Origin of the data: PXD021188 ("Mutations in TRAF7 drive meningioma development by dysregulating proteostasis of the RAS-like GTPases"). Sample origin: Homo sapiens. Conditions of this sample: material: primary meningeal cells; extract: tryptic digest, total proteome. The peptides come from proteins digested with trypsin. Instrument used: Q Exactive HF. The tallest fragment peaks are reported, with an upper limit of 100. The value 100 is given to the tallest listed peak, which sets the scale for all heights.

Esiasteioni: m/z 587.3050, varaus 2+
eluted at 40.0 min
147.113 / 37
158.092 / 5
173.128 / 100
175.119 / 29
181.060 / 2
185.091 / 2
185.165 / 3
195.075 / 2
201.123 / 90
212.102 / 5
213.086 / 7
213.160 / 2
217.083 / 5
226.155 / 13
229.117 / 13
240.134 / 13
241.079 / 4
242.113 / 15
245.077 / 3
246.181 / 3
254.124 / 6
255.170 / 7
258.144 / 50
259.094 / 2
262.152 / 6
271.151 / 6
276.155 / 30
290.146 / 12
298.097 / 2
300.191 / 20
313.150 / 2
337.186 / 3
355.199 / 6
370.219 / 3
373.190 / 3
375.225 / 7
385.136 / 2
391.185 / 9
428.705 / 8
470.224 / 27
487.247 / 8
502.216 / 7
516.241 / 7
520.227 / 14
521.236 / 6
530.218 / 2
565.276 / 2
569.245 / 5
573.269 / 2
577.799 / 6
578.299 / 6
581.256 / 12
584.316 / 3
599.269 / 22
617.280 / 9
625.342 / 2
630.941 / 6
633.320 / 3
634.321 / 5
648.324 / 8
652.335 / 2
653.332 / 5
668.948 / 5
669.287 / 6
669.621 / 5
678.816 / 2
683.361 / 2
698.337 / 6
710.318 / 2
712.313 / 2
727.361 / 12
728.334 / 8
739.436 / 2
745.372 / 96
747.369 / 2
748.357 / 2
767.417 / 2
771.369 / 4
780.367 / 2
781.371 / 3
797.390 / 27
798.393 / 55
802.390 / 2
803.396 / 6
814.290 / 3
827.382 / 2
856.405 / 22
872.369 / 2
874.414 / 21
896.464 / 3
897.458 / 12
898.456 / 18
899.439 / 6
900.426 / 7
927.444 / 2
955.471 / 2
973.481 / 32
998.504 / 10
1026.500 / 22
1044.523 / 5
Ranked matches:
1. SLVEPKEDEK (99%)
Calculated monoisotopic mass: 1172.5925 Da | Error: +2.5 ppm | Matched intensity: 61% | Organism: Homo sapiens | Precursor neutral mass: 1172.595 Da | Residues the ladder does not order: S1-L2
Matched peaks: 147.113: y1, 276.155: y2, 391.185: y3, 520.227: y4, 648.324: y5, 745.372: y6, 373.190: y6^2+, 874.414: y7, 973.481: y8, 487.247: y8^2+, 201.123: b2, 300.191: b3, 898.456: b8, 258.144: y2-H2O, 502.216: y4-H2O, 727.361: y6-H2O, 856.405: y7-H2O, 428.705: y7-H2O^2+, 955.471: y8-H2O, 173.128: a2, 578.299: precursor-H2O^2+, 185.165: int LV-CO, 213.160: int LV, 217.083: int ED-CO, 226.155: int PK, 229.117: int VE, 245.077: int ED, 337.186: int EPK-H2O, 355.199: int EPK, 470.224: int PKED, 599.269: int PKEDE